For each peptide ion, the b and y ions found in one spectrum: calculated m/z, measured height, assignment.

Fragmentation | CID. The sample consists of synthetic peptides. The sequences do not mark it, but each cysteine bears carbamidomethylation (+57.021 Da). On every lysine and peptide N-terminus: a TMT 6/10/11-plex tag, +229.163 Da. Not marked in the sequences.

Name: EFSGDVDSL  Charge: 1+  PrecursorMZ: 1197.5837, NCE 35
359.21(3) [b1]
506.28(7) [b2]
593.31(5) [b3]
650.33(3) [b4]
765.36(68) [b5]
839.38(2) [y8]
864.43(17) [b6]
979.46(100) [b7]
1066.49(14) [b8]

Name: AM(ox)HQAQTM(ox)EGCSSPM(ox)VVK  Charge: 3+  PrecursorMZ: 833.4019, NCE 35
301.21(2) [b1]
357.18(2) [b4++]
376.28(27) [y1]
409.75(29) [y5++]
448.24(2) [b2]
453.27(4) [y6++]
456.73(5) [b6++]
475.34(25) [y2]
507.26(5) [b7++]
574.41(15) [y3]
576.80(4) [y8++]
580.77(9) [b8++]
585.30(11) [b3]
605.31(4) [y9++]
645.29(27) [b9++]
669.83(5) [y10++]
673.81(22) [b10++]
713.36(20) [b4]
721.45(5) [y4]
743.35(9) [y11++]
753.82(36) [b11++]
784.40(24) [b5]
793.87(9) [y12++]
797.34(31) [b12++]
818.50(100) [y5]
840.85(4) [b13++]
857.90(4) [y13++]
889.38(2) [b14++]
893.42(2) [y14++]
905.53(22) [y6]
912.46(15) [b6]
957.45(7) [y15++]
962.90(13) [b15++]
992.56(24) [y7]
1012.43(20) [b16++]
1013.50(7) [b7]
1061.96(42) [b17++]
1099.50(2) [y17++]
1152.60(5) [y8]
1160.54(5) [b8]
1209.62(13) [y9]
1289.58(7) [b9]
1338.66(5) [y10]
1346.60(2) [b10]
1506.63(4) [b11]
1680.70(9) [b13]

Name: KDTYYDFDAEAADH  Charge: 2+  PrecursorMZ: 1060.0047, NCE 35
342.14(2) [y3]
413.18(4) [y4]
542.22(2) [y5]
587.43(3) [b1]
613.26(12) [y6]
696.37(3) [b7++]
702.46(19) [b2]
728.28(2) [y7]
753.88(36) [b8++]
789.40(12) [b9++]
803.50(2) [b3]
853.92(35) [b10++]
875.35(16) [y8]
889.44(30) [b11++]
924.96(20) [b12++]
966.57(5) [b4]
982.47(100) [b13++]
990.38(4) [y9]
1129.63(5) [b5]
1153.44(3) [y10]
1244.66(29) [b6]
1316.51(1) [y11]
1391.72(3) [b7]
1417.55(8) [y12]
1506.75(25) [b8]
1532.58(2) [y13]
1577.79(5) [b9]
1706.83(8) [b10]
1777.87(5) [b11]
1848.91(5) [b12]
1963.93(7) [b13]

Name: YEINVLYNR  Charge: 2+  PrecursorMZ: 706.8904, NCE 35
289.16(12) [y2]
389.71(2) [y6++]
393.23(26) [b1]
446.26(1) [y7++]
452.23(18) [y3]
522.28(76) [b2]
565.31(23) [y4]
635.36(31) [b3]
664.38(32) [y5]
749.40(56) [b4]
778.42(44) [y6]
848.47(81) [b5]
891.50(72) [y7]
961.56(100) [b6]
1020.55(61) [y8]
1124.62(98) [b7]
1238.66(37) [b8]

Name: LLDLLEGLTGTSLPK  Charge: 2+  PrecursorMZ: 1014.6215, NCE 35
343.25(9) [b1]
376.28(9) [y1]
456.34(7) [b2]
473.33(100) [y2]
571.37(70) [b3]
586.41(12) [y3]
616.36(4) [y10++]
673.44(18) [y4]
684.45(29) [b4]
774.49(9) [y5]
786.96(5) [y13++]
797.53(36) [b5]
831.51(27) [y6]
843.50(4) [y14++]
926.58(61) [b6]
932.56(25) [y7]
983.60(32) [b7]
1045.65(9) [y8]
1096.68(34) [b8]
1102.67(39) [y9]
1197.73(23) [b9]
1231.71(23) [y10]
1254.75(4) [b10]
1344.79(16) [y11]
1355.80(11) [b11]
1442.83(5) [b12]
1457.88(32) [y12]
1555.91(11) [b13]
1572.90(9) [y13]
1685.99(4) [y14]

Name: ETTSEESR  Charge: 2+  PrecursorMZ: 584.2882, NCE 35
175.12(4) [y1]
262.15(64) [y2]
359.21(12) [b1]
391.19(18) [y3]
460.26(8) [b2]
520.24(4) [y4]
561.31(16) [b3]
607.27(4) [y5]
648.34(10) [b4]
708.32(6) [y6]
777.38(48) [b5]
809.36(22) [y7]
906.43(100) [b6]
993.46(13) [b7]

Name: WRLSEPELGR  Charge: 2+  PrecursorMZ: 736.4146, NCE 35
232.14(1) [y2]
345.22(40) [y3]
416.25(4) [b1]
450.74(1) [y8++]
451.26(3) [b5++]
474.27(3) [y4]
499.78(1) [b6++]
564.31(13) [b7++]
571.32(100) [y5]
572.35(39) [b2]
620.85(5) [b8++]
649.36(18) [b9++]
685.43(8) [b3]
700.36(8) [y6]
772.47(12) [b4]
787.39(4) [y7]
900.48(17) [y8]
901.51(86) [b5]
998.56(3) [b6]
1127.60(42) [b7]
1240.69(2) [b8]
1297.71(11) [b9]

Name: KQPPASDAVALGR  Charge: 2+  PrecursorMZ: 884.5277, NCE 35
345.22(3) [y3]
416.26(3) [y4]
430.24(2) [y9++]
515.33(3) [y5]
534.33(2) [b6++]
586.37(100) [y6]
587.43(55) [b1]
591.85(25) [b7++]
627.37(18) [b8++]
676.90(20) [b9++]
701.39(4) [y7]
712.42(40) [b10++]
715.49(78) [b2]
768.96(12) [b11++]
788.43(5) [y8]
797.47(8) [b12++]
812.54(6) [b3]
859.46(9) [y9]
956.52(9) [y10]
980.63(5) [b5]
1053.57(96) [y11]
1067.66(3) [b6]
1181.63(20) [y12]
1182.69(89) [b7]
1253.73(5) [b8]
1352.79(9) [b9]
1423.83(4) [b10]
1536.92(5) [b11]
1593.94(8) [b12]

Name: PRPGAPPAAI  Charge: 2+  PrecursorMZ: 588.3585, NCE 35
203.14(2) [y2]
354.72(4) [b5++]
371.23(4) [y4]
403.25(20) [b6++]
425.25(4) [y9++]
451.77(17) [b7++]
468.28(46) [y5]
483.32(10) [b2]
487.29(59) [b8++]
522.81(100) [b9++]
539.32(5) [y6]
637.40(3) [b4]
693.39(6) [y8]
708.44(41) [b5]
805.49(5) [b6]
849.49(1) [y9]
973.58(10) [b8]
1044.62(6) [b9]

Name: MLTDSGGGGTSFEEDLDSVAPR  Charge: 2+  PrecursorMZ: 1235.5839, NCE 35
361.21(7) [b1]
442.28(2) [y4]
474.29(15) [b2]
529.31(76) [y5]
575.34(9) [b3]
644.34(7) [y6]
690.37(100) [b4]
733.34(1) [y13++]
757.42(57) [y7]
777.40(13) [b5]
818.88(1) [y16++]
834.42(12) [b6]
847.39(1) [y17++]
872.45(19) [y8]
890.90(2) [y18++]
891.44(13) [b7]
948.47(13) [b8]
998.94(2) [y20++]
1001.49(21) [y9]
1005.49(11) [b9]
1055.48(1) [y21++]
1106.53(14) [b10]
1130.53(13) [y10]
1193.57(15) [b11]
1277.60(11) [y11]
1340.64(8) [b12]
1364.63(15) [y12]
1465.68(6) [y13]
1469.68(18) [b13]
1522.70(9) [y14]
1579.72(11) [y15]
1598.72(13) [b14]
1636.74(12) [y16]
1693.77(15) [y17]
1713.75(38) [b15]
1780.80(75) [y18]
1826.83(5) [b16]
1895.83(10) [y19]
1941.86(41) [b17]
1996.87(12) [y20]